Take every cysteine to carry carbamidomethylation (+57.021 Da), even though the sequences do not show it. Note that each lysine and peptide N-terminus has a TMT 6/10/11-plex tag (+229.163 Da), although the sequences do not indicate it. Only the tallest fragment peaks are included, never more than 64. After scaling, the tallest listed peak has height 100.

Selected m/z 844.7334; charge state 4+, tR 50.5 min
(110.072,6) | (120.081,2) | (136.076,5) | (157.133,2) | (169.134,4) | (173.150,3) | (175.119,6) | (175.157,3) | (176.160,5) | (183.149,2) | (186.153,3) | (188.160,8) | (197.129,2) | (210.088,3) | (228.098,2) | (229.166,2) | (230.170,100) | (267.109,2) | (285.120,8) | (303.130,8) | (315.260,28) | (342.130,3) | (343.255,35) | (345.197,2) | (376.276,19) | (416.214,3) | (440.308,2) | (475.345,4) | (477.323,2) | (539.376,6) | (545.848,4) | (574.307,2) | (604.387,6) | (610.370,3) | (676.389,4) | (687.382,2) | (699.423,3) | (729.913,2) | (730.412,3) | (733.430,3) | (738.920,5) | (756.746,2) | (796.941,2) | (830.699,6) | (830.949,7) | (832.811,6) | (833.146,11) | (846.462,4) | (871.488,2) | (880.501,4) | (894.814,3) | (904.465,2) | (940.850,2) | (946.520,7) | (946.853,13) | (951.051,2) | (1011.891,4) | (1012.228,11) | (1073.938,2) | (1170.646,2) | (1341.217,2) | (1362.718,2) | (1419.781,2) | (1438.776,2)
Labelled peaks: none made
Hits: no reliable match

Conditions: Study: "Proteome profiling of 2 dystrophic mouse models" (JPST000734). Species sampled: Mus musculus. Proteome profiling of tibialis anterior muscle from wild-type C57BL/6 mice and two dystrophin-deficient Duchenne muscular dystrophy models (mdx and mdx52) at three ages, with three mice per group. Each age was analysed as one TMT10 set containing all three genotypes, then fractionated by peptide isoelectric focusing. Sample details: strain: C57BL/6 background; material: tibialis anterior muscle; health: mixed: healthy and Duchenne muscular dystrophy models; time: 16 weeks of age; multiplexed genotypes: wild type, mdx, mdx52 (3 mice each); fraction: IEF fraction 46. Digestion: trypsin. Fragment spectra were generated by HCD and measured on Q Exactive.